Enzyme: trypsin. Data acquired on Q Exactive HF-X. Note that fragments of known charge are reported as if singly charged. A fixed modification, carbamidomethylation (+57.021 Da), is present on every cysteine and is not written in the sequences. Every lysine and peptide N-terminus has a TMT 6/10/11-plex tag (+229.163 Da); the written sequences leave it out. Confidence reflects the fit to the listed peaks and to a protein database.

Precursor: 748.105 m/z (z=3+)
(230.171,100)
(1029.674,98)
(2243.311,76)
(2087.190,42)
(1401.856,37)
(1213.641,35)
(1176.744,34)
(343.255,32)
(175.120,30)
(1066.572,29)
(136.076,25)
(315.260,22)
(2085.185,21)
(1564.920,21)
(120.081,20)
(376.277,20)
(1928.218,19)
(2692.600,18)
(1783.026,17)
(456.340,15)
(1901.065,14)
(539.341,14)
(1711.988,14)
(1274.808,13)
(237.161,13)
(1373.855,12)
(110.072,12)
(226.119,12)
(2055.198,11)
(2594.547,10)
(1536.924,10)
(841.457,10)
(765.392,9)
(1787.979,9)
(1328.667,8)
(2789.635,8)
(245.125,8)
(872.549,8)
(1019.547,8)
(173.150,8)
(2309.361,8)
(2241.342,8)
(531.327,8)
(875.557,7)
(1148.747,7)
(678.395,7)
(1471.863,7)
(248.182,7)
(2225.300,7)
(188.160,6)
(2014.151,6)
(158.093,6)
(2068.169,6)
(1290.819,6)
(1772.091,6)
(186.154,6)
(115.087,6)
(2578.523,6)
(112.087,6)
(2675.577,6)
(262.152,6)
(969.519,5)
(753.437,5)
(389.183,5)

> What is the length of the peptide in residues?
The peptide is 15 residues long.

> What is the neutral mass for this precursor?
Neutral mass: 2241.293 Da; formula: (m/z − 1.00728) × 3.

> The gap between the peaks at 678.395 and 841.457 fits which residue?
The separation is 163.062, consistent with tyrosine (Y) at residue mass 163.063.

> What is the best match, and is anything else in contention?
IITKDFPQYFAVVSR - 99%

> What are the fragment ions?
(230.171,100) tag ion
(1029.674,98) b5
(2243.311,76) unknown
(2087.190,42) unknown
(1401.856,37) b8
(1213.641,35) y10
(1176.744,34) b6
(343.255,32) b1
(175.120,30) y1
(1066.572,29) y9
(136.076,25) imm. Y
(315.260,22) a1
(2085.185,21) unknown
(1564.920,21) b9
(120.081,20) imm. F
(376.277,20) unknown
(1928.218,19) unknown
(2692.600,18) unknown
(1783.026,17) b11
(456.340,15) b2
(1901.065,14) unknown
(539.341,14) unknown
(1711.988,14) b10
(1274.808,13) unknown
(237.161,13) unknown
(1373.855,12) a8
(110.072,12) unknown
(226.119,12) int(PQ)
(2055.198,11) unknown
(2594.547,10) unknown
(1536.924,10) a9
(841.457,10) y7
(765.392,9) unknown
(1787.979,9) unknown
(1328.667,8) y11
(2789.635,8) unknown
(245.125,8) y2-NH3
(872.549,8) unknown
(1019.547,8) unknown
(173.150,8) unknown
(2309.361,8) unknown
(2241.342,8) unknown
(531.327,8) y5
(875.557,7) unknown
(1148.747,7) a6
(678.395,7) y6
(1471.863,7) unknown
(248.182,7) unknown
(2225.300,7) unknown
(188.160,6) unknown
(2014.151,6) unknown
(158.093,6) y1-NH3
(2068.169,6) unknown
(1290.819,6) unknown
(1772.091,6) unknown
(186.154,6) unknown
(115.087,6) unknown
(2578.523,6) unknown
(112.087,6) imm. R-NH3
(2675.577,6) unknown
(262.152,6) y2
(969.519,5) y8
(753.437,5) unknown
(389.183,5) int(PQY)

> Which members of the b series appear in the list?
b1, b2, b5, b6, b8, b9, b10 and b11.

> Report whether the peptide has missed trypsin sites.
1 found, after K4.

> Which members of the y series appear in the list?
y1, y2, y5, y6, y7, y8, y9, y10 and y11.

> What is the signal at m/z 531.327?
What appears at m/z 531.327 is y5, namely the last 5 residues (AVVSR), charge 1+.